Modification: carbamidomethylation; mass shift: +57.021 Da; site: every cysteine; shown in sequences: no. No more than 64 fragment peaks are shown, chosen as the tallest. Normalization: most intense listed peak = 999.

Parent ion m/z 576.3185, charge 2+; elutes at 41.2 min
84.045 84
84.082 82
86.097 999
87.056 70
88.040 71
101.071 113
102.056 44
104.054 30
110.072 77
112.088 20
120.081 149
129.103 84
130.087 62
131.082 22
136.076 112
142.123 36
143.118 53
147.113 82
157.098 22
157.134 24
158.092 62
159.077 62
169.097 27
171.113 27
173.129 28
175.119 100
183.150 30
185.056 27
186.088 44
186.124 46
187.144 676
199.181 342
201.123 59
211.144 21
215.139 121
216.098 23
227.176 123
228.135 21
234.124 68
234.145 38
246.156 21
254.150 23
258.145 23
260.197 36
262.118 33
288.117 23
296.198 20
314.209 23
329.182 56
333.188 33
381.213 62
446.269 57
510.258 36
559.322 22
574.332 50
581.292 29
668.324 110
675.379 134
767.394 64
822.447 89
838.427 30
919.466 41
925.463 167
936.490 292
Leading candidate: LLSAVSAEFSK - confident, 99%
Modified residues: none | Precursor mass error: -0.8 ppm | Backbone bonds with an ion: 9 of 10 | Neutral mass: 1150.622 Da
Identified fragments:
84.045 84 imm E-H2O
84.082 82 imm K-NH3
86.097 999 imm L/I
87.056 70 ?
88.040 71 ?
101.071 113 ?
102.056 44 imm E
104.054 30 ?
110.072 77 ?
112.088 20 ?
120.081 149 imm F
129.103 84 y(1)-H2O
130.087 62 y(1)-NH3
131.082 22 internal-SA-CO
136.076 112 ?
142.123 36 ?
143.118 53 internal-AV-CO
147.113 82 y(1)
157.098 22 ?
157.134 24 ?
158.092 62 ?
159.077 62 internal-SA
169.097 27 ?
171.113 27 internal-AV
173.129 28 internal-LS-CO
175.119 100 ?
183.150 30 ?
185.056 27 ?
186.088 44 ?
186.124 46 ?
187.144 676 ?
199.181 342 a(2)
201.123 59 internal-LS
211.144 21 ?
215.139 121 ?
216.098 23 ?
227.176 123 b(2)
228.135 21 ?
234.124 68 ?
234.145 38 y(2)
246.156 21 ?
254.150 23 ?
258.145 23 internal-SAV
260.197 36 ?
262.118 33 ?
288.117 23 internal-SAE
296.198 20 b(3)-H2O
314.209 23 b(3)
329.182 56 internal-AVSA
333.188 33 ?
381.213 62 y(3)
446.269 57 ?
510.258 36 y(4)
559.322 22 ?
574.332 50 ?
581.292 29 y(5)
668.324 110 y(6)
675.379 134 ?
767.394 64 y(7)
822.447 89 ?
838.427 30 y(8)
919.466 41 ?
925.463 167 y(9)
936.490 292 ?

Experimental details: Enzymatic digestion was performed using trypsin. The method of fragmentation was HCD.